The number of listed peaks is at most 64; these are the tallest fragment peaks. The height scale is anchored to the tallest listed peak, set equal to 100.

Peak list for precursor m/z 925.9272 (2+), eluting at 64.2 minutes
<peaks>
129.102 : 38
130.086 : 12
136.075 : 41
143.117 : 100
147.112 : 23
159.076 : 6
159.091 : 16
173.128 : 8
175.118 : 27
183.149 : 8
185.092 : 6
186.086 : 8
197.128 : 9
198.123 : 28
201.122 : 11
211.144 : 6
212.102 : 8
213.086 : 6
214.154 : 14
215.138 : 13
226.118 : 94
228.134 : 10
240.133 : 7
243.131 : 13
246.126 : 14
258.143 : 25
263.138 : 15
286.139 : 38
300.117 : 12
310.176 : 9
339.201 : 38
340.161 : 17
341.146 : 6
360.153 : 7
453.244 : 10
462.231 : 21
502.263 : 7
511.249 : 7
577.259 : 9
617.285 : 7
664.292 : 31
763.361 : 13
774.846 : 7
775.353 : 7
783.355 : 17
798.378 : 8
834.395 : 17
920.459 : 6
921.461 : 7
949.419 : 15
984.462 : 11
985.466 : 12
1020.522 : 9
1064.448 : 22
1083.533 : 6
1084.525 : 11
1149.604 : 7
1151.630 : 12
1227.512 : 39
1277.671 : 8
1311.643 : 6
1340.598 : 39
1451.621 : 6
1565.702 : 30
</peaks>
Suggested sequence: (cam)-IDPQLYDDAVSDWEK
Posterior probability: 55%
Alternative assignments: ID(cam)PQLYDDAVSDWEK 20%; something else 25%
Positional isomers that this scan does not fully resolve.
Observed mass: 1849.840 Da
Marked peaks (top candidate): y1-H2O+ at 129.102, y1-NH3+ at 130.086, immonium Y at 136.075, a1+ at 143.117, y1+ at 147.112, immonium W at 159.091, internal DP-CO at 185.092, internal PQ-CO at 198.123, internal DP at 213.086, internal PQ at 226.118, a2+ at 258.143, b2+ at 286.139, internal PQL at 339.201, internal DPQ at 341.146, y3+ at 462.231, internal PQLY at 502.263, b4+ at 511.249, y4+ at 577.259, y5+ at 664.292, y6+ at 763.361, y13-NH3++ at 774.846, y13-NH3++ M+1 at 775.353, y13++ at 783.355, y7+ at 834.395, y8+ at 949.419, y9+ at 1064.448, y10+ at 1227.512, y11+ at 1340.598, y12-NH3+ at 1451.621, y13+ at 1565.702

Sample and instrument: The sample was obtained from Phaeodactylum tricornutum. Sample conditions: material: cells. The digesting enzyme was trypsin. The mass spectrometer used for acquisition was Q Exactive Plus.